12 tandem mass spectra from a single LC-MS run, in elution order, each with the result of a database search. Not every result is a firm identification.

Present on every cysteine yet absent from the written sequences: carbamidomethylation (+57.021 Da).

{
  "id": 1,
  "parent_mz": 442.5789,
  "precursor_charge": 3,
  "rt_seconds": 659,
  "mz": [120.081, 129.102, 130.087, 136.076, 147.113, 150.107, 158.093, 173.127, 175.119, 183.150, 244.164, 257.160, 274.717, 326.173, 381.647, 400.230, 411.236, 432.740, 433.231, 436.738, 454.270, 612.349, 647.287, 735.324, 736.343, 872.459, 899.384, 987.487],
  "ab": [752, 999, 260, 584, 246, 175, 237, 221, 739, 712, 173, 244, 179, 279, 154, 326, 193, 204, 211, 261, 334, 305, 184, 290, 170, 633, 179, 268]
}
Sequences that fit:
  KPIDPYDRPPK (fairly confident)
Precursor error: +0.7 ppm; Intensity explained: 46%
Interpreted peaks: 129.102 y_1-18 | 130.087 y_1-17 | 136.076 immonium Y | 147.113 y_1 | 244.164 y_2 | 326.173 int PID | 436.738 y_7(2+) | 454.270 b_4 | 612.349 y_5 | 872.459 y_7 | 987.487 y_8

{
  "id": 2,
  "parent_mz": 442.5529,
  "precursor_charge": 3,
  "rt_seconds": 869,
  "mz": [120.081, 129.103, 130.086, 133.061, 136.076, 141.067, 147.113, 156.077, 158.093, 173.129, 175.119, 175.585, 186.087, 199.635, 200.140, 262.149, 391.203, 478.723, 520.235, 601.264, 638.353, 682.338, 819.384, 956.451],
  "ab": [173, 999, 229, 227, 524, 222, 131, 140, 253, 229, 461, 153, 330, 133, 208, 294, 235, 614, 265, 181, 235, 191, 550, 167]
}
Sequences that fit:
  ANALHGELEESR (fairly confident)
Precursor error: -0.2 ppm; Intensity explained: 41%
Interpreted peaks: 158.093 a_2 | 175.119 y_1 | 186.087 b_2 | 262.149 y_2 | 478.723 y_8(2+) | 520.235 y_4 | 819.384 y_7 | 956.451 y_8

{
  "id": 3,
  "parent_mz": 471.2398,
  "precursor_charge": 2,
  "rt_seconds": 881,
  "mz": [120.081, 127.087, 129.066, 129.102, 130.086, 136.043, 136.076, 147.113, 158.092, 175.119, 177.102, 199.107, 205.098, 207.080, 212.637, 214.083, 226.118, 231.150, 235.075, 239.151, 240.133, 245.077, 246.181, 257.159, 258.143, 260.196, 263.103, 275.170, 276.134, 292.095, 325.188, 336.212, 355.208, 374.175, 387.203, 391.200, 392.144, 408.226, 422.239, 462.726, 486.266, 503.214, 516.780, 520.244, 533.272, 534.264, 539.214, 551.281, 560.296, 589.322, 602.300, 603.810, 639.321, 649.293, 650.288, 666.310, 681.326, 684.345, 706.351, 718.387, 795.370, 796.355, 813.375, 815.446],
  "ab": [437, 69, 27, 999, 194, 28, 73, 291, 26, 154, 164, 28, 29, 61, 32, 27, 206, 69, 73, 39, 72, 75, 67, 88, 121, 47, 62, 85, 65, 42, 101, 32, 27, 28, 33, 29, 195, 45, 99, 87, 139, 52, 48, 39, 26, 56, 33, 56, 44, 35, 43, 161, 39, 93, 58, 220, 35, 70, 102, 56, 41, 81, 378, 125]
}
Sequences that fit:
  KFDEFQK (fairly confident)
Precursor error: -0.4 ppm; Intensity explained: 58%
Interpreted peaks: 120.081 immonium F | 129.102 y_1-18 | 130.086 y_1-17 | 147.113 y_1 | 257.159 y_2-18 | 258.143 y_2-17 | 275.170 y_2 | 374.175 b_3-17 | 391.200 b_3 | 392.144 int FDE | 422.239 y_3 | 462.726 precursor-17(2+) | 503.214 b_4-17 | 520.244 b_4 | 533.272 y_4-18 | 539.214 int FDEF | 551.281 y_4 | 649.293 b_5-18 | 650.288 b_5-17 | 666.310 y_5 | 795.370 b_6 | 796.355 y_6-17 | 813.375 y_6

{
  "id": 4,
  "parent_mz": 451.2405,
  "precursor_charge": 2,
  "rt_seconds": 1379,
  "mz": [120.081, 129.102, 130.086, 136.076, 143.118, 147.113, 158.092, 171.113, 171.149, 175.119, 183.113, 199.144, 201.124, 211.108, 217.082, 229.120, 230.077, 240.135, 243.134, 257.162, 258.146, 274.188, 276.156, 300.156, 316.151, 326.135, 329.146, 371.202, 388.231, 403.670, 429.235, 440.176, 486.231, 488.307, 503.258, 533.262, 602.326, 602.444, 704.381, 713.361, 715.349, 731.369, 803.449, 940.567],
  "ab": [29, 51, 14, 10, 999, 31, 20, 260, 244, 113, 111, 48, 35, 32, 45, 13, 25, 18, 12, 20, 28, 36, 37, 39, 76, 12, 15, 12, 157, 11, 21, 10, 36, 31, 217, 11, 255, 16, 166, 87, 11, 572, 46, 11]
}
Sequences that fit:
  GIEVDNVR (confident)
Precursor error: -0.1 ppm; Intensity explained: 73%
Interpreted peaks: 143.118 a_2 | 158.092 y_1-17 | 171.113 b_2 | 175.119 y_1 | 201.124 int EV-28 | 211.108 int EV-18 | 229.120 int EV | 230.077 int DN | 243.134 int IE | 257.162 y_2-17 | 274.188 y_2 | 300.156 b_3 | 329.146 int VDN | 371.202 y_3-17 | 388.231 y_3 | 486.231 y_4-17 | 503.258 y_4 | 602.326 y_5 | 713.361 y_6-18 | 731.369 y_6

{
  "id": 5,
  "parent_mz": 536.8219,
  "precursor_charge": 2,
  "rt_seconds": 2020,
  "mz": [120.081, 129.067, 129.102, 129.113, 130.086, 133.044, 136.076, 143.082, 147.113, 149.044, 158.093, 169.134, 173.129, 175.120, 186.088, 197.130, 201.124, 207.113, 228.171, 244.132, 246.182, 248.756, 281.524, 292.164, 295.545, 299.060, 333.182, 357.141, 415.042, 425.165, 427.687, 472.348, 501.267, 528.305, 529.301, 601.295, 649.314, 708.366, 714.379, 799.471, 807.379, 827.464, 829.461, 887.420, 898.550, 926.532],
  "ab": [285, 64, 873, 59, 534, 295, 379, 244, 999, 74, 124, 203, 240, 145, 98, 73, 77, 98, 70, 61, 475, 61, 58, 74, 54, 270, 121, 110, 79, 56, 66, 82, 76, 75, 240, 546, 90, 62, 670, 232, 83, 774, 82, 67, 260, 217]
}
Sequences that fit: none found

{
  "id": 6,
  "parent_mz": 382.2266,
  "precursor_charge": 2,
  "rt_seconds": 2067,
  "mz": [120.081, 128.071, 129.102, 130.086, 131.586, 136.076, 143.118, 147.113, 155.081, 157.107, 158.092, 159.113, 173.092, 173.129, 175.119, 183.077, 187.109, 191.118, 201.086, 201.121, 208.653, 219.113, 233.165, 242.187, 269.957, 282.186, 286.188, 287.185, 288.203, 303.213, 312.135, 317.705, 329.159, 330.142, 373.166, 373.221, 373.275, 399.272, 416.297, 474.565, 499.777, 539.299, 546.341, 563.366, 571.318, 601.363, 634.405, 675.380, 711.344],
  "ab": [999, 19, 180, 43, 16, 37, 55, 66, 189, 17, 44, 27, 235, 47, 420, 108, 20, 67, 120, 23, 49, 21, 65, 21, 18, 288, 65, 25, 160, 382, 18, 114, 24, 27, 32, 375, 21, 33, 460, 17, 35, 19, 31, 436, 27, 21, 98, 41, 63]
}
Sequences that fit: unidentified

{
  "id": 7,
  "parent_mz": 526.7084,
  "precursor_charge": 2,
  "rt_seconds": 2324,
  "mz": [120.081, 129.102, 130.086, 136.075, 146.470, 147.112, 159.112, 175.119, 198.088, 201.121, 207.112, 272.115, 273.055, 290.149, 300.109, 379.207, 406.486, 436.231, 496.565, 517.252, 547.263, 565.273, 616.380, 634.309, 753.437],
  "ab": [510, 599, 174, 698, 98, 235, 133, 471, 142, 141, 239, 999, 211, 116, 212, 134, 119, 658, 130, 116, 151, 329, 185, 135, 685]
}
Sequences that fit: no peptide assigned

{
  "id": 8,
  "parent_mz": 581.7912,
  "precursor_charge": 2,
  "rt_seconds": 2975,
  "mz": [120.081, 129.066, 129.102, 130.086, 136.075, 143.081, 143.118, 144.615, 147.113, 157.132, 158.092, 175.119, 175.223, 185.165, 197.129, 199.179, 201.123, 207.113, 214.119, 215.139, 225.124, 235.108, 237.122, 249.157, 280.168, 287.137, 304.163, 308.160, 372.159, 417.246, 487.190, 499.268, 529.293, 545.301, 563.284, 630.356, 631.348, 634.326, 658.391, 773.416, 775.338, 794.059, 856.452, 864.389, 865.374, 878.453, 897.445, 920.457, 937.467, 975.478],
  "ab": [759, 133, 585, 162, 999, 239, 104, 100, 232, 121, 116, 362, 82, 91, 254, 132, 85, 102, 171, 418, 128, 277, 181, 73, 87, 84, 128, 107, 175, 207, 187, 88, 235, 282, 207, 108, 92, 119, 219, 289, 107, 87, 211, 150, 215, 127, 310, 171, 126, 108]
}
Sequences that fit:
  ELM(ox)DLQLER (confident)
Precursor error: -1.8 ppm; Intensity explained: 29%
Interpreted peaks: 158.092 y_1-17 | 175.119 y_1 | 215.139 a_2 | 225.124 b_2-18 | 287.137 y_2-17 | 304.163 y_2 | 372.159 b_3-18 | 417.246 y_3 | 487.190 b_4-18 | 545.301 y_4 | 658.391 y_5 | 773.416 y_6 | 856.452 y_7-64 | 920.457 y_7

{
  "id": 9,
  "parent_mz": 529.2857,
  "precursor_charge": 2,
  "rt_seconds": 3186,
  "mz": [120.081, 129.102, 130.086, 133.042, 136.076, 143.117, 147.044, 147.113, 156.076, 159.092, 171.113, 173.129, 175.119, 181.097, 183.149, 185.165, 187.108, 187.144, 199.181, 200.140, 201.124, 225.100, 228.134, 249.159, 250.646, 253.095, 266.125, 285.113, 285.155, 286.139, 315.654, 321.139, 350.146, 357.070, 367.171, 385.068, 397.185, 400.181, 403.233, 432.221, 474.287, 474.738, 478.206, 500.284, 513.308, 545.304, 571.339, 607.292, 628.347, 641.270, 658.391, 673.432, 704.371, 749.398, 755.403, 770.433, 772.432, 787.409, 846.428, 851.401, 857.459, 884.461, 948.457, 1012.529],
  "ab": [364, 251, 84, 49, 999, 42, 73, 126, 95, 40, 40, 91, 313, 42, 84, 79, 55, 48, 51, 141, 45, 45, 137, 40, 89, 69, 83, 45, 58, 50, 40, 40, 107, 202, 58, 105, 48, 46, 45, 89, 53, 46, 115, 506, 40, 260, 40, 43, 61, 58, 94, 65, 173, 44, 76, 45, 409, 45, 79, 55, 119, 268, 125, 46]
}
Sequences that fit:
  DGINIIQER (fairly confident)
Precursor error: +0.4 ppm; Intensity explained: 18%
Interpreted peaks: 175.119 y_1 | 286.139 b_3 | 400.181 b_4 | 432.221 y_3 | 545.304 y_4 | 658.391 y_5 | 755.403 y_6-17 | 772.432 y_6
Likely co-fragmented peptide: YPDHQPM(ox)GFPLDR, 3+, precursor 530.24. Ions: 403.233 y_3 | 500.284 y_4 | 641.270 b_5 | 704.371 y_6 | 948.457 y_8

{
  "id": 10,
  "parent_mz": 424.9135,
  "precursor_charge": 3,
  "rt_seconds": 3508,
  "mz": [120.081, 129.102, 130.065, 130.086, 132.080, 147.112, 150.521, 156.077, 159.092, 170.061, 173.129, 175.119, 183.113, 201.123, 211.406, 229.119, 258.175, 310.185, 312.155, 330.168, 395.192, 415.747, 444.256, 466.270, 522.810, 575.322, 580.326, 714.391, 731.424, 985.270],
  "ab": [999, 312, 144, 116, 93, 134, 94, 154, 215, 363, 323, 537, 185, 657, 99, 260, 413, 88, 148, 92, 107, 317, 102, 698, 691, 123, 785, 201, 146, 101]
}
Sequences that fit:
  IDITVTDALRR (confident)
Precursor error: -0.8 ppm; Intensity explained: 55%
Interpreted peaks: 175.119 y_1 | 201.123 a_2 | 229.119 b_2 | 258.175 y_4(2+) | 312.155 int DIT-18 | 330.168 int DIT | 415.747 y_7(2+) | 466.270 y_8(2+) | 522.810 y_9(2+) | 580.326 y_10(2+) | 714.391 y_6-17

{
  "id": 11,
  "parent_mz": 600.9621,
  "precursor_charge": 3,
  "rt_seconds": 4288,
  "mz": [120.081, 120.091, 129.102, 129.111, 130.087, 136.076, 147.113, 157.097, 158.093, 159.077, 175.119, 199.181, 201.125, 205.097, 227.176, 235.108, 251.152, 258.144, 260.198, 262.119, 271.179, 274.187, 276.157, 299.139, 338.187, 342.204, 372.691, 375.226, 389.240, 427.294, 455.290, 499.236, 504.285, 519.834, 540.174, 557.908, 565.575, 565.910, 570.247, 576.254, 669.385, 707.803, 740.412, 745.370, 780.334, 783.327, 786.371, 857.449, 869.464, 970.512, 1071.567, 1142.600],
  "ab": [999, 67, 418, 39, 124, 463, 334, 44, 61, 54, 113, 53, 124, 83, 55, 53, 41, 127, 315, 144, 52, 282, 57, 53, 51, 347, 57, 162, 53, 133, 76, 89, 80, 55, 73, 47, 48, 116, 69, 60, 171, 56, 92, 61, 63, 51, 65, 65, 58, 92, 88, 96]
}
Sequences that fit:
  FGGAYYATTEAPFLHR (confident)
Precursor error: +0.7 ppm; Intensity explained: 36%
Interpreted peaks: 120.081 immonium F | 136.076 immonium Y | 158.093 y_1-17 | 175.119 y_1 | 205.097 b_2 | 262.119 b_3 | 669.385 y_5 | 869.464 y_7 | 970.512 y_8 | 1071.567 y_9 | 1142.600 y_10

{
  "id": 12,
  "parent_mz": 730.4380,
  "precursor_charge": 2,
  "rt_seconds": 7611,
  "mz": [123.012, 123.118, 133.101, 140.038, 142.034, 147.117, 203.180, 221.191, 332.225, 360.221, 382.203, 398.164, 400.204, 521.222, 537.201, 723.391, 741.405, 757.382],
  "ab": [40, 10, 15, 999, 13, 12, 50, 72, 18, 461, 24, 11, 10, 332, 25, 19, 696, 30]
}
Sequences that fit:
  GIGHLKLRMGHLK (doubtful)
Interpreted peaks: 741.405 y_6

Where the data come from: The digestion used trypsin. Acquisition was done on Q Exactive HF.